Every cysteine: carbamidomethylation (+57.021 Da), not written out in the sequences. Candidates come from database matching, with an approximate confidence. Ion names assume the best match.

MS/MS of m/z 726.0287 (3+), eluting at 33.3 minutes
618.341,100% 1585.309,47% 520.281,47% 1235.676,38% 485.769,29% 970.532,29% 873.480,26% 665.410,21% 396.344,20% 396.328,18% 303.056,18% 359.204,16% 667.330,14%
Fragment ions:
| m/z | ion |
|---|---|
| 618.341 | y12-98^2 |
| 520.281 | y10-98^2 |
| 1235.676 | y12-98 |
| 485.769 | y9^2 |
| 970.532 | y9 |
| 873.480 | y8 |
| 359.204 | y3 |
| 667.330 | y12^2 |
Putative peptide: DGLNQTTIPVS[+79.9663]PPSTTKPSR
Posterior probability: 90%
Elemental formula: C89H151N26O35P
Calculated mass: 2175.0573 Da
Protein match: La-related protein 4 (LARP4, Q71RC2)
Location: 573-592
Observed mass: 2175.064 Da
Order not shown by the fragments: D1-I8, P9-S11, P13-K17, P18-R20

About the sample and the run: Species of origin: Homo sapiens. The study examines how the DNA double strand break inducer etoposide changes phosphorylation of the NF-kB subunit RelA and its binding partners over time in U2OS cells. HA-RelA was immunoprecipitated from cells treated with etoposide for 30, 60 or 120 min or with DMSO vehicle, with three biological replicates each. Phosphopeptides were then quantified label-free. Experimental condition: strain: U2OS; material: cells; genotype: stable HA-RelA expression; treatment: etoposide; dose: 50 µM; time: 120 min; medium: DMEM with 10% FBS; extract: anti-HA RelA immunoprecipitation, TiO2 phosphopeptide enrichment. Protein digestion was performed with trypsin. Precursors were fragmented using HCD; instrument: Q Exactive HF.